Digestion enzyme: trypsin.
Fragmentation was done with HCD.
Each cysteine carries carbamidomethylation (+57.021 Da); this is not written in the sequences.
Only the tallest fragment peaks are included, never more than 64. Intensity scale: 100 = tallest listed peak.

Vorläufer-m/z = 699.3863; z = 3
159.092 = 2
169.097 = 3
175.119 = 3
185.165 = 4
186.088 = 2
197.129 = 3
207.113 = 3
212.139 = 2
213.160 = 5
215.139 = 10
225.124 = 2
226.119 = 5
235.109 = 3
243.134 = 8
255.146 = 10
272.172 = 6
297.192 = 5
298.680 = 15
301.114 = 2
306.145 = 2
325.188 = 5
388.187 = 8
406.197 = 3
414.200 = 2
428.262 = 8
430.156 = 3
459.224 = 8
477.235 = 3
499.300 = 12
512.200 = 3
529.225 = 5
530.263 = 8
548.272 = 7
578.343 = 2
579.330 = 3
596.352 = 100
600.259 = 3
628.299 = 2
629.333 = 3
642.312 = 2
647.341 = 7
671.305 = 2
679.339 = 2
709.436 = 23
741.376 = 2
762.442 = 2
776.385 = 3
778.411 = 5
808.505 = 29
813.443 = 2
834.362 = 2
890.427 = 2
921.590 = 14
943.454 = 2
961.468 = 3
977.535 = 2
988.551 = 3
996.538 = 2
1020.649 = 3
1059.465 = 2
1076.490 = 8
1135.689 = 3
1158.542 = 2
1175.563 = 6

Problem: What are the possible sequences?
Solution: ELYAAVENADVIVIPAGVPR, probability 99%

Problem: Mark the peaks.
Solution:
* 169.097 = int PA
* 175.119 = y1
* 185.165 = int VI-CO
* 186.088 = int NA
* 197.129 = int VP
* 207.113 = int YA-CO
* 213.160 = int VI
* 215.139 = a2
* 225.124 = b2-H2O
* 226.119 = int PAG
* 235.109 = int YA
* 243.134 = b2
* 255.146 = y2-NH3
* 272.172 = y2
* 298.680 = y6(2+)
* 301.114 = int NAD
* 306.145 = int YAA
* 325.188 = int PAGV
* 388.187 = b3-H2O
* 406.197 = b3
* 414.200 = int AVEN
* 428.262 = y4
* 430.156 = int ENAD
* 459.224 = b4-H2O
* 477.235 = b4
* 499.300 = y5
* 530.263 = b5-H2O
* 548.272 = b5
* 579.330 = y6-NH3
* 596.352 = y6
* 629.333 = b6-H2O
* 647.341 = b6
* 709.436 = y7
* 776.385 = b7
* 808.505 = y8
* 890.427 = b8
* 921.590 = y9
* 943.454 = b9-H2O
* 961.468 = b9
* 1020.649 = y10
* 1059.465 = b10-NH3
* 1076.490 = b10
* 1135.689 = y11
* 1158.542 = b11-NH3
* 1175.563 = b11

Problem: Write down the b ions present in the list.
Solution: b2, b3, b4, b5, b6, b7, b8, b9, b10 and b11.

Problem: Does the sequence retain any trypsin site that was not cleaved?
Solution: None.